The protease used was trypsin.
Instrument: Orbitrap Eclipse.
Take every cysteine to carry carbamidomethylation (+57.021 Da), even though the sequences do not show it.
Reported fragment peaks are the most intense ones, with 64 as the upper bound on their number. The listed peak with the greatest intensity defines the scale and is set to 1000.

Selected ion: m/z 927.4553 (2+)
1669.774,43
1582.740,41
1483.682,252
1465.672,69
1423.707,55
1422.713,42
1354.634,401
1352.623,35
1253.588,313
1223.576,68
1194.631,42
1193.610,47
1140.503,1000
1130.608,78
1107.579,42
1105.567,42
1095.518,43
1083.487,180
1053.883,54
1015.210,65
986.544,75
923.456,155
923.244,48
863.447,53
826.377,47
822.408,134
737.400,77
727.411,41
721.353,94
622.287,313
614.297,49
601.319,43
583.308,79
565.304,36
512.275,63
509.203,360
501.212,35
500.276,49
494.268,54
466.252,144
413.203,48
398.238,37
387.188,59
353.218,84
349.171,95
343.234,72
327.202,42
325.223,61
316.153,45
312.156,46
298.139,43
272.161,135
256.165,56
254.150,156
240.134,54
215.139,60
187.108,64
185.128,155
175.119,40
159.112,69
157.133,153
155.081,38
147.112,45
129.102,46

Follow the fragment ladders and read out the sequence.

The 2+ precursor at m/z 927.4553 corresponds to a neutral mass of 1852.896 Da.

The y series goes from the C-terminus, and its starting value is water plus a proton (19.018):
y1 147.112: +128.094 = K
y3 349.171: +202.059 = a gap (could be A + M, or D + S, in either order)
y4 509.203: +160.032 = C(+57.02)
y5 622.287: +113.084 = L/I
y6 721.353: +99.066 = V
y7 822.408: +101.055 = T
y8 923.456: +101.048 = T
y9 1083.487: +160.031 = C(+57.02)
y10 1140.503: +57.016 = G
y11 1253.588: +113.085 = L/I
y12 1354.634: +101.046 = T
y13 1483.682: +129.048 = E
y14 1582.740: +99.058 = V
y15 1669.774: +87.034 = S
Difference between MH+ and the last y ion: 184.13 = a gap (could be A + L/I, in either order)

In the b series, reading runs from the N-terminus and begins at a proton (1.007):
b2 185.128: +184.121 = a gap (could be A + L/I, in either order)
b3 272.161: +87.033 = S
b5 500.276: +228.115 = a gap (could be D + L/I, or E + V, in either order)
b6 601.319: +101.043 = T

Together the steps give (184.121 Da)SVETLGCTTVLC(202.059 Da)K, with each open stretch written as its mass. I and L are not distinguished.

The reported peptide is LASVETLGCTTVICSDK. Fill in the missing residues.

LA weighs 184.121, for the gap of 184.121.
SD weighs 202.059, for the gap of 202.059.
The whole peptide comes to 1852.891 Da, against 1852.896 measured.

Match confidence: very high
Fragment assignments: 147.112 is y1+ +K, 349.171 is y3+ +SD, 509.203 is y4+ +C, 622.287 is y5+ +I, 721.353 is y6+ +V, 822.408 is y7+ +T, 923.456 is y8+ +T, 1083.487 is y9+ +C, 1140.503 is y10+ +G, 1253.588 is y11+ +L, 1354.634 is y12+ +T, 1483.682 is y13+ +E, 1582.740 is y14+ +V, 1669.774 is y15+ +S, 185.128 is b2+ +LA, 272.161 is b3+ +S, 500.276 is b5+ +VE, 601.319 is b6+ +T, 129.102 is y1-H2O+, 1465.672 is y13-H2O+, 826.377 is y15-H2O++, 254.150 is b3-H2O+, 353.218 is b4-H2O+, 583.308 is b6-H2O+, 157.133 is a2+, 159.112 is internal SV-CO, 187.108 is internal SV, 215.139 is internal TL, 298.139 is internal SVE-H2O, 316.153 is internal SVE, 387.188 is internal ASVE